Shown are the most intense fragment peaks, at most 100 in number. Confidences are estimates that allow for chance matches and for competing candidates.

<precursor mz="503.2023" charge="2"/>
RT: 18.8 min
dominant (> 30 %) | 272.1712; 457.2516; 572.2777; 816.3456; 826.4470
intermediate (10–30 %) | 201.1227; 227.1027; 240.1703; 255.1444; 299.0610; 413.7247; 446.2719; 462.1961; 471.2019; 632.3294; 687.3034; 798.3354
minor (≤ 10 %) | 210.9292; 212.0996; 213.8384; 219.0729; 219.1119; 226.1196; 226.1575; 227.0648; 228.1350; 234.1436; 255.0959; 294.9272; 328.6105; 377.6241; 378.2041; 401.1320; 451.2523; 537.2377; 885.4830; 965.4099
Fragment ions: 226.1196 -> QP internal, 255.0959 -> b2-CH4SO, 255.1444 -> y2-NH3, 272.1712 -> y2, 457.2516 -> y4, 471.2019 -> p-CH4SO++, 572.2777 -> y5, 687.3034 -> y6, 798.3354 -> y7-H2O, 816.3456 -> y7
Interpretation: (+42.01)-M(+15.99)EDDGQPR
Confidence in the match: 0.99
Modified residues: acetylation on the N-terminus and oxidation on M1 | Theoretical neutral mass: 1004.3869 Da | Error: +3.1 ppm | Explained intensity: 54% | Source protein: Nucleolysin TIAR (TIAL1, Q01085) | Stretches of unproven order: G5-Q6, P7-R8

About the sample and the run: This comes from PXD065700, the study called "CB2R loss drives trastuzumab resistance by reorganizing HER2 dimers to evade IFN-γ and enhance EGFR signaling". This one is from Homo sapiens. Experimental condition: strain: HEK293T; material: cells; genotype: HER2 overexpression. Protease: trypsin. The instrument was Q Exactive, and the fragmentation method was HCD.